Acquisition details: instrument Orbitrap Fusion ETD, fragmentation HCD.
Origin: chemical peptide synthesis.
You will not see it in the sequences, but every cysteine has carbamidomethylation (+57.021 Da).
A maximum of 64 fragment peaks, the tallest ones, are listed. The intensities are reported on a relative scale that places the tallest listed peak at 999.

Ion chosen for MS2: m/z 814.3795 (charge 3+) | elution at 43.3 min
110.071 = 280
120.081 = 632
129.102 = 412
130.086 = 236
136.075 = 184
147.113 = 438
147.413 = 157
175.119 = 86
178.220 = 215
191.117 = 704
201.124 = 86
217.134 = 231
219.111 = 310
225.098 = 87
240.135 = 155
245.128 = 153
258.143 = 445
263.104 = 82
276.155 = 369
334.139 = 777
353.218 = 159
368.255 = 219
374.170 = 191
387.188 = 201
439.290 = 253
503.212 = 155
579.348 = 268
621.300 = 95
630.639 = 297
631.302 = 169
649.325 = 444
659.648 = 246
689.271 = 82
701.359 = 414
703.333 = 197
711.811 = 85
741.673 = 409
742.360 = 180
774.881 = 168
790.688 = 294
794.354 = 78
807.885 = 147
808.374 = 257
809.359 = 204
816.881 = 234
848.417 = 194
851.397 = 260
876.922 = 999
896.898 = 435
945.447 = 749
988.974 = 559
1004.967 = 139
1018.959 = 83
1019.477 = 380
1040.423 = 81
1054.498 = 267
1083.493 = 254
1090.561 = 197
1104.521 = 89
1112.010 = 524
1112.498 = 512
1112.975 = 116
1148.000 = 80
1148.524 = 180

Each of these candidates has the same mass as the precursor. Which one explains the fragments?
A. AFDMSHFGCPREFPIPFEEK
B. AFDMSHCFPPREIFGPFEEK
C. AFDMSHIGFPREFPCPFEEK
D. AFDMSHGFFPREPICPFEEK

Answer: D, AFDMSHGFFPREPICPFEEK.

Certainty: very likely
Marked peaks: 110.071 -> immonium H | 120.081 -> immonium F | 129.102 -> y1-18 | 130.086 -> y1-17 | 147.113 -> y1 | 191.117 -> a2 | 217.134 -> internal FP-28 | 219.111 -> b2 | 225.098 -> internal SH | 245.128 -> internal FP | 258.143 -> y2-18 | 263.104 -> internal FD | 276.155 -> y2 | 334.139 -> b3 | 374.170 -> internal PFE | 387.188 -> y3-18 | 503.212 -> internal PFEE | 631.302 -> y5-18 | 649.325 -> y5 | 689.271 -> b6 | 701.359 -> y11(2+) | 703.333 -> y17(3+) | 711.811 -> b12(2+) | 741.673 -> y18(3+) | 774.881 -> y12(2+) | 790.688 -> y19(3+) | 807.885 -> b14-18(2+) | 808.374 -> prec-18(3+) | 809.359 -> y6 | 816.881 -> b14(2+) | 848.417 -> y13(2+) | 876.922 -> y14(2+) | 896.898 -> b15(2+) | 945.447 -> b16(2+) | 988.974 -> y16(2+) | 1018.959 -> b17(2+) | 1019.477 -> y8 | 1040.423 -> b9 | 1054.498 -> y17(2+) | 1083.493 -> b18(2+) | 1112.010 -> y18(2+) | 1112.498 -> y18(2+)+i | 1148.000 -> b19(2+) | 1148.524 -> y9